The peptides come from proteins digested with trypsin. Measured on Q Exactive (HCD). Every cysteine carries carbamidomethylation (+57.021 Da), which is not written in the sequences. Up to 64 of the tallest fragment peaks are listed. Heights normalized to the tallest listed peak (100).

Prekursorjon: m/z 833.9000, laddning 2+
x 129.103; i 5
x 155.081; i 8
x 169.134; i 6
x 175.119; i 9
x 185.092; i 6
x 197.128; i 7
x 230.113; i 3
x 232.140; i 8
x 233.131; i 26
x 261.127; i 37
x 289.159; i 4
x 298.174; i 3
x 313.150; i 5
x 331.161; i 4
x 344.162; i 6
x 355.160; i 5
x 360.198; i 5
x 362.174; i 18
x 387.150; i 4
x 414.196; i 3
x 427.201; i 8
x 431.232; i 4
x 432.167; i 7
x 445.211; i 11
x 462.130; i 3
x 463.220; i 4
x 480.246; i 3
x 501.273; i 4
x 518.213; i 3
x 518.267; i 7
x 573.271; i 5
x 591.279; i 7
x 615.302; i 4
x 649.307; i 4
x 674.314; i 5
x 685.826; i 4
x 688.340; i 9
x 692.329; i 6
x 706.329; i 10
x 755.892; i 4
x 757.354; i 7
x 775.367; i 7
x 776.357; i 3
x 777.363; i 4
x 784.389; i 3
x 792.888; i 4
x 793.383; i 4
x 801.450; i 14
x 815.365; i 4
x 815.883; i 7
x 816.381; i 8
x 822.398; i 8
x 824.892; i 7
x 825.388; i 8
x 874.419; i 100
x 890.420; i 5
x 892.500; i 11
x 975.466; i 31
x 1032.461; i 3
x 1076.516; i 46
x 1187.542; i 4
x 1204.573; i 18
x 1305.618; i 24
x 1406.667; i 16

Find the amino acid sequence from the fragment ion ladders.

The precursor ion (m/z 833.9000, charge 2+) has a neutral mass of 1665.785 Da.

Reading the y ions from the C-terminus, with water plus a proton (19.018) as the start:
y1 175.119: +156.101 = R
y2 289.159: +114.040 = N
y3 360.198: +71.039 = A
y4 431.232: +71.034 = A
y5 518.267: +87.035 = S
y6 649.307: +131.040 = M
y7 706.329: +57.022 = G
y8 777.363: +71.034 = A
y9 874.419: +97.056 = P
y10 975.466: +101.047 = T
y11 1076.516: +101.050 = T
y12 1204.573: +128.057 = Q
y13 1305.618: +101.045 = T
y14 1406.667: +101.049 = T
From: last y ion; to: whole peptide (MH+); difference: 260.13 = a gap consistent with L/I + M(+15.99), or P + Y

The b ladder begins at 1.007 (a proton) and is read from the N-terminus:
b2 261.127: +260.120 = a gap consistent with L/I + M(+15.99), or P + Y
b3 362.174: +101.047 = T
b4 463.220: +101.046 = T
b5 591.279: +128.059 = Q
b6 692.329: +101.050 = T
b8 890.420: +198.091 = a gap consistent with P + T

That gives <gap 260.120>TTQTTPAGMSAANR; these steps do not settle the rest.

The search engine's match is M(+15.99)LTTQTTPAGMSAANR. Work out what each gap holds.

M(+15.99)L weighs 260.119, for the gap of 260.120.
Total: 1665.781 Da calculated, 1665.785 Da from the precursor.

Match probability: 99%
Marked peaks: 175.119 is y1; 197.128 is b2-64; 230.113 is TQ internal; 233.131 is a2; 261.127 is b2; 289.159 is y2; 298.174 is b3-64; 313.150 is TTQ-18 internal; 331.161 is TTQ internal; 344.162 is b3-18; 360.198 is y3; 362.174 is b3; 431.232 is y4; 445.211 is b4-18; 463.220 is b4; 518.267 is y5; 573.271 is b5-18; 591.279 is b5; 649.307 is y6; 674.314 is b6-18; 692.329 is b6; 706.329 is y7; 775.367 is b7-18; 777.363 is y8; 824.892 is parent-18^2; 825.388 is parent-17^2; 874.419 is y9; 890.420 is b8; 975.466 is y10; 1076.516 is y11; 1187.542 is y12-17; 1204.573 is y12; 1305.618 is y13; 1406.667 is y14